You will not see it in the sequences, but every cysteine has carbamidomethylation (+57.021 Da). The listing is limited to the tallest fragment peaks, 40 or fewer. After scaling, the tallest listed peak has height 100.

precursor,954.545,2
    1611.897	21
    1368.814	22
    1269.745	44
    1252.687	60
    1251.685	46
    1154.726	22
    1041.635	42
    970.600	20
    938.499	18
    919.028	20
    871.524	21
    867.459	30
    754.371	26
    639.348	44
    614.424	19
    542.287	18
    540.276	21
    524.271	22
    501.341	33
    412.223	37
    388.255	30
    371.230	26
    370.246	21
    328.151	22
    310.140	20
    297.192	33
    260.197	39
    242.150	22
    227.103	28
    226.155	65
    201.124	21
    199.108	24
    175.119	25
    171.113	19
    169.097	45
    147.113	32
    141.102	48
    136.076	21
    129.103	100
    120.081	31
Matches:
* APKDQVDIAVQELLQLK, probability 99%
Modifications: none; Theoretical neutral mass: 1907.0728 Da; Explained intensity: 73%; Bond coverage: 15 of 16; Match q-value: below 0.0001; Measured neutral mass: 1907.075 Da
Explained peaks: 129.103 -> y1-H2O; 226.155 -> int PK; 141.102 -> a2; 169.097 -> b2; 639.348 -> b6; 1269.745 -> y11; 1041.635 -> y9; 260.197 -> y2; 412.223 -> b4; 297.192 -> b3; 501.341 -> y4; 147.113 -> y1; 867.459 -> b8; 388.255 -> y3; 371.230 -> y3-NH3; 754.371 -> b7; 1368.814 -> y12; 242.150 -> int LQ; 1154.726 -> y10; 1611.897 -> y14; 871.524 -> y7; 370.246 -> y3-H2O; 540.276 -> b5; 919.028 -> y16^2; 970.600 -> y8; 614.424 -> y5; 171.113 -> int AV; 938.499 -> b9

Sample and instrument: The sample originates from Homo sapiens. Recorded for this sample: strain: Panc-1; material: pancreatic ductal adenocarcinoma cells; treatment: pull-down with bait Flag-PAI-1; extract: anti-Flag immunoprecipitate. Enzyme used for proteolysis: trypsin. Fragmentation was carried out by HCD, with Q Exactive Plus as the instrument.